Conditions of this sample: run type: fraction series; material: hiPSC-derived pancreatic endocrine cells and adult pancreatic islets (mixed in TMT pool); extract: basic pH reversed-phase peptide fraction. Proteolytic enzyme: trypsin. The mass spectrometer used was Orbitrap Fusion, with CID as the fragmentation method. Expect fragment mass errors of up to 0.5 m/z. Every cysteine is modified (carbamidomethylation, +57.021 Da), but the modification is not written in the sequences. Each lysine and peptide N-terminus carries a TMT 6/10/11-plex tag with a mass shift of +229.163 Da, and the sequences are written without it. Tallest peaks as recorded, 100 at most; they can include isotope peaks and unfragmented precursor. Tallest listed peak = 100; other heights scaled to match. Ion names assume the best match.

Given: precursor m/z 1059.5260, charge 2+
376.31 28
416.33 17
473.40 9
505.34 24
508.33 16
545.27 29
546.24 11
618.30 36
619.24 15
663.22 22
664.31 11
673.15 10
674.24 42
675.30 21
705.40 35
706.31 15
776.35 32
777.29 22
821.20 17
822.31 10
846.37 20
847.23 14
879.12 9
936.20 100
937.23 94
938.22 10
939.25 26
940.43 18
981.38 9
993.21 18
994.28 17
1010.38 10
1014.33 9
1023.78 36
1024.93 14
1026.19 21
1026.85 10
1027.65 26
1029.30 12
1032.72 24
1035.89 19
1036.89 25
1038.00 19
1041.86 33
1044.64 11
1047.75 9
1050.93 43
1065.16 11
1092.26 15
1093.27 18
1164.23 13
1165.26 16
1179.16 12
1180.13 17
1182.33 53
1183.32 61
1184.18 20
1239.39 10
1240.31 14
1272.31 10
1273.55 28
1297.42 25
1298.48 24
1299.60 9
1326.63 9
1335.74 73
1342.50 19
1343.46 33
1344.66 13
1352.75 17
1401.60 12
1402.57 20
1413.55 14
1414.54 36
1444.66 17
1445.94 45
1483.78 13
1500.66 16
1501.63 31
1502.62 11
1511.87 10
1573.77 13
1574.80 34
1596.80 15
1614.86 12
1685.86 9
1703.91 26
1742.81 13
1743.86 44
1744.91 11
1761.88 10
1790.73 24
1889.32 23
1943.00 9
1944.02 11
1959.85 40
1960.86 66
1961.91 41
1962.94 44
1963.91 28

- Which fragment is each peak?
  376.31 y1, 505.34 y2, 618.30 y3, 705.40 y4, 776.35 y5, 1182.33 y8, 1297.42 y9, 1444.66 y10, 1573.77 y11, 416.33 b1, 545.27 b2, 674.24 b3, 821.20 b4, 936.20 b5, 1342.50 b8, 1413.55 b9, 1500.66 b10, 1742.81 b12, 546.24 b2 M+1, 619.24 y3 M+1, 675.30 b3 M+1, 706.31 y4 M+1, 822.31 b4 M+1, 1298.48 y9 M+1

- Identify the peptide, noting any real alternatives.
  {"WEEFDENYASLEK": 0.99}

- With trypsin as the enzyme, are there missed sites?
  No, none.

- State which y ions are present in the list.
  y1, y2, y3, y4, y5, y8, y9, y10 and y11.

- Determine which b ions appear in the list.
  b1, b2, b3, b4, b5, b8, b9, b10 and b12.

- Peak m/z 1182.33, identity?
  m/z 1182.33 is assigned as y8, that is, the last 8 residues (ENYASLEK), charge 1+.